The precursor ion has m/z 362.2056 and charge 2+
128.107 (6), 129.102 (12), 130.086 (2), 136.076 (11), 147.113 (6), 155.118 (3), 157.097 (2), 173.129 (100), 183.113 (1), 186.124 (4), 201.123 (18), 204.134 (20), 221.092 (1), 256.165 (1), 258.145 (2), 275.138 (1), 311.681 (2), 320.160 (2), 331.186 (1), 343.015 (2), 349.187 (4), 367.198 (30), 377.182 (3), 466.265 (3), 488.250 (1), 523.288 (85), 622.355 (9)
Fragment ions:
| m/z | ion |
|---|---|
| 147.113 | y1 |
| 204.134 | y2 |
| 367.198 | y3 |
| 466.265 | y4 |
| 523.288 | y5 |
| 622.355 | y6 |
| 311.681 | y6++ |
| 201.123 | b2 |
| 258.145 | b3 |
| 129.102 | y1-H2O |
| 130.086 | y1-NH3 |
| 186.124 | y2-H2O |
| 349.187 | y3-H2O |
| 183.113 | b2-H2O |
| 173.129 | a2 |
| 157.097 | VG internal |
| 221.092 | YG internal |
| 256.165 | VGV internal |
| 320.160 | GVY internal |
| 377.182 | GVYG internal |
| 136.076 | immonium Y |
Leading candidate: TVGVYGK - 99%
Molecular formula: C33H54N8O10 | Precursor mass error: +0.5 ppm | Cleavages seen: 6 of 6 | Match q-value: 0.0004 | Source protein: Protein-methionine-sulfoxide reductase catalytic subunit MsrP (msrP, Q8XB74) | Position in protein: 221-227 | Measured neutral mass: 722.397 Da | Termini: one end was not made by the enzyme

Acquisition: Species: Escherichia coli. Proteins were digested with trypsin. The instrument was Orbitrap Astral.